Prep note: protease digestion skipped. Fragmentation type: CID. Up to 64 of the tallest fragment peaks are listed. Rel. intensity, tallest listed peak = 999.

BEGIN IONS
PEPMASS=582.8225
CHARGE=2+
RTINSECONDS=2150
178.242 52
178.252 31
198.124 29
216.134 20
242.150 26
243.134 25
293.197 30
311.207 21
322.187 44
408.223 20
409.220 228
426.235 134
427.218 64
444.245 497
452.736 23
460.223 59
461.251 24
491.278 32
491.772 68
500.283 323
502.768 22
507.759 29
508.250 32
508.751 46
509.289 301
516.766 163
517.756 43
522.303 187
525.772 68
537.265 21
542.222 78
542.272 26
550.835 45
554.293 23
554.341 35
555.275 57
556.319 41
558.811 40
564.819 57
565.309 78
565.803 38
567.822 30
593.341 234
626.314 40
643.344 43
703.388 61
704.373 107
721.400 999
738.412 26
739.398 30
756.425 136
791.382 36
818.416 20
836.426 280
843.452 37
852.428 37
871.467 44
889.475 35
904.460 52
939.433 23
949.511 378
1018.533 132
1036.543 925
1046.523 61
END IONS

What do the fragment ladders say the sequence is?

The precursor at m/z 582.8225, charge 2+, has a neutral mass of 1163.630 Da.

y ladder as read from the C-terminus, with water plus a proton (19.018) as the base:
y2 322.187: +303.169 = maybe F + R; order not shown
y3 409.220: +87.033 = S
y4 522.303: +113.083 = L/I
y5 593.341: +71.038 = A
y6 721.400: +128.059 = Q
y7 836.426: +115.026 = D
y8 949.511: +113.085 = L/I
y9 1036.543: +87.032 = S
From the final y ion to the whole peptide (MH+): 128.09 = K

b ladder from the N-terminus, baseline proton = 1.007:
b2 216.134: +215.127 = maybe K + S; order not shown
b4 444.245: +228.111 = maybe D + L/I, or E + V, or M + P; order not shown
b6 643.344: +199.099 = maybe A + Q; order not shown
b7 756.425: +113.081 = L/I
b8 843.452: +87.027 = S
Going from the last b ion to the whole peptide (MH+ minus water): 303.18 = maybe F + R; order not shown

Sequence with mass gaps: KSLDQALS(303.169 Da). I and L are not distinguished.

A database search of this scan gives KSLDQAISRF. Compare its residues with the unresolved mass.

303.169: RF, 303.170 by calculation
The peptide's calculated mass is 1163.630 Da.

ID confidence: near certain
Fragment ions: 198.12: b2-H2O, 216.13: b2, 311.21: b3-H2O, 322.19: y2, 409.22: y3, 426.24: b4-H2O, 427.22: b4-NH3, 444.25: b4, 491.28: b9-H2O++, 491.77: b9-NH3++, 500.28: b9++, 522.30: y4, 554.29: b5-H2O, 555.28: b5-NH3, 593.34: y5, 626.31: b6-NH3, 643.34: b6, 703.39: y6-H2O, 704.37: y6-NH3, 721.40: y6, 738.41: b7-H2O, 739.40: b7-NH3, 756.43: b7, 818.42: y7-H2O, 836.43: y7, 843.45: b8, 949.51: y8, 1018.53: y9-H2O, 1036.54: y9